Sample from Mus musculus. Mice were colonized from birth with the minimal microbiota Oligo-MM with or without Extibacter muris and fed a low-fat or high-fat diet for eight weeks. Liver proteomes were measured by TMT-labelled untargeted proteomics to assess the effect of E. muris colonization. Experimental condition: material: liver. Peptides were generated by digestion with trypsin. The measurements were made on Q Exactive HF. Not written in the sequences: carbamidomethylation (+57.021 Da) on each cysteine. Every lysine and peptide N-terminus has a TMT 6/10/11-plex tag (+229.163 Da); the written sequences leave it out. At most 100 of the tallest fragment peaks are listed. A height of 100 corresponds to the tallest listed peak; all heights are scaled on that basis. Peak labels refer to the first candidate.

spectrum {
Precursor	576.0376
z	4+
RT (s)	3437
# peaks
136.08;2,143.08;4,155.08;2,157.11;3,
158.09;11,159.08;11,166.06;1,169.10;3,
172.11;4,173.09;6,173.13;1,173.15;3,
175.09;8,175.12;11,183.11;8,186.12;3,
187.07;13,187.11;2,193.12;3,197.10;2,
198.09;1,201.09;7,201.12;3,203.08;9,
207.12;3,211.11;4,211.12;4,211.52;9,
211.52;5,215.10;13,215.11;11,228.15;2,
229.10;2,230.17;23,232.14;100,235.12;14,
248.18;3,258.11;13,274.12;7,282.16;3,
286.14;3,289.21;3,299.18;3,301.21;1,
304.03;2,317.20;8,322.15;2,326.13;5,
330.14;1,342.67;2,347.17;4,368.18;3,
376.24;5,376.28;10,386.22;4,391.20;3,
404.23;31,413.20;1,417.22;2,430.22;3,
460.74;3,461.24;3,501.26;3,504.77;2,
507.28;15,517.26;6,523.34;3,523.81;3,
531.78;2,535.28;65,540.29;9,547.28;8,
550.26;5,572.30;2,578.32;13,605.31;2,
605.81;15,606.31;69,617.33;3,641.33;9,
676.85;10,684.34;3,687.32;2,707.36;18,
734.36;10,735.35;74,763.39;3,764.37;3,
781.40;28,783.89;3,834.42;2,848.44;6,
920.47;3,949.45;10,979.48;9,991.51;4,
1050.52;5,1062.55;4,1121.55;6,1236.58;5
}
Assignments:
- 175.12: y1+
- 232.14: y2+
- 347.17: y3+
- 547.28: y5+
- 684.34: y6+
- 342.67: y6++
- 781.40: y7+
- 391.20: y7++
- 504.77: y9++
- 540.29: y10++
- 605.81: y11++
- 641.33: y12++
- 676.85: y13++
- 734.36: y14++
- 783.89: y15++
- 317.20: b1+
- 404.23: b2+
- 535.28: b3+
- 606.31: b4+
- 735.35: b5+
- 834.42: b6+
- 949.45: b7+
- 157.11: y1-H2O+
- 158.09: y1-NH3+
- 215.11: y2-NH3+
- 330.14: y3-NH3+
- 763.39: y7-H2O+
- 764.37: y7-NH3+
- 920.47: y8-NH3+
- 460.74: y8-NH3++
- 991.51: y9-NH3+
- 1062.55: y10-NH3+
- 531.78: y10-NH3++
- 386.22: b2-H2O+
- 517.26: b3-H2O+
- 289.21: a1+
- 376.24: a2+
- 507.28: a3+
- 578.32: a4+
- 707.36: a5+
- 143.08: internal AA
- 159.08: internal DA-CO
- 173.09: internal AE-CO
- 173.13: internal SI-CO
- 175.09: internal MA-CO
- 183.11: internal SI-H2O
- 187.07: internal DA
- 187.11: internal VD-CO
- 201.09: internal AE
- 201.12: internal SI
- 203.08: internal MA
- 207.12: internal PH-CO
- 215.10: internal VD
- 228.15: internal AR
- 235.12: internal PH
- 258.11: internal DAA
- 274.12: internal AAM
- 286.14: internal VDA
- 299.18: internal AAR
- 322.15: internal PHS
- 430.22: internal MAAR
- 550.26: internal PHSID
- 230.17: intact tag
- 461.24: y8-NH3++ iso1
Assignment: SSMAEVDAAMAARPHSIDGR (confidence 99%)
PTMs: only the fixed ones; Calculated mass: 2300.1204 Da; Error: +0.4 ppm; Source protein: Heterogeneous nuclear ribonucleoproteins A2/B1 (Hnrnpa2b1, O88569); Residues: 70-89; Organism: Mus musculus; Neutral mass: 2300.121 Da; Cleavage: one end was not made by the enzyme; Order not fixed by the main ion series: A12-R13, S16-I17